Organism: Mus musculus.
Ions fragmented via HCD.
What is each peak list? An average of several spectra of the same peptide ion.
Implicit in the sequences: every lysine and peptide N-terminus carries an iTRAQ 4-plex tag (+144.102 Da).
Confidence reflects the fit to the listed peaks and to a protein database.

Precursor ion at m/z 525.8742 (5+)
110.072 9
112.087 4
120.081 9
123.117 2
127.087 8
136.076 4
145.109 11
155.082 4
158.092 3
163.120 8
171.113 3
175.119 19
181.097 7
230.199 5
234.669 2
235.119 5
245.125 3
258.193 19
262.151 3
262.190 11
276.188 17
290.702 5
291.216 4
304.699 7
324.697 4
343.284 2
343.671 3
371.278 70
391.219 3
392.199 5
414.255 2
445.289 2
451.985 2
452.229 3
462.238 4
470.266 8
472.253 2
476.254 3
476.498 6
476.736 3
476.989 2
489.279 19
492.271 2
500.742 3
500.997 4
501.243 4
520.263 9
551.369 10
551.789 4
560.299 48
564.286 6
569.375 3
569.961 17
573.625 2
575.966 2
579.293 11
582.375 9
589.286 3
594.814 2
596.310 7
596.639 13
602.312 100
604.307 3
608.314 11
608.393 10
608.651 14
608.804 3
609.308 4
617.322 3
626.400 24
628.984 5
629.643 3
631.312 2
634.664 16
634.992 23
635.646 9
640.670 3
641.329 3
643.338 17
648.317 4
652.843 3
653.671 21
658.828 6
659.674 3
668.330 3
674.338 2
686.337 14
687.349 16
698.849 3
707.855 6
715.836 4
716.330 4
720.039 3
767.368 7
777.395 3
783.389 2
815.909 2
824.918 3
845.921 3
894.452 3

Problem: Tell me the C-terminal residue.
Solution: R, that is, arginine.

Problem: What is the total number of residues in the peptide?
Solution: It has 21 residues.

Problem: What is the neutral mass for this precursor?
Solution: 2624.335 Da, found by subtracting 1.00728 from the m/z and multiplying the difference by 5.

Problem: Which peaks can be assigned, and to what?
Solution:
ion	m/z
imm H	110.072
imm R-NH3	112.087
internal GP-CO	127.087
imm Y	136.076
tag ion	145.109
internal GP	155.082
y1-NH3	158.092
y1	175.119
a1	230.199
internal PH	235.119
y2-NH3	245.125
b1	258.193
y2	262.151
a2	343.284
b2	371.278
internal PHR	391.219
y7^2	462.238
y4-NH3	472.253
y4	489.279
internal PHRE	520.263
b4-H2O	551.369
y9-NH3^2	551.789
y9^2	560.299
b4	569.375
y10-H3PO4^2	594.814
y5	604.307
b5-H2O	608.393
internal PPHRE	617.322
b5	626.400
internal PVRYD	631.312
y11-H3PO4^2	643.338
y12-H3PO4^2	707.855
y6	767.368

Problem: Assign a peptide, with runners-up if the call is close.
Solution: LLPTGPPHREPS[+79.9663]PVRYDNLSR
Estimated probability: 99%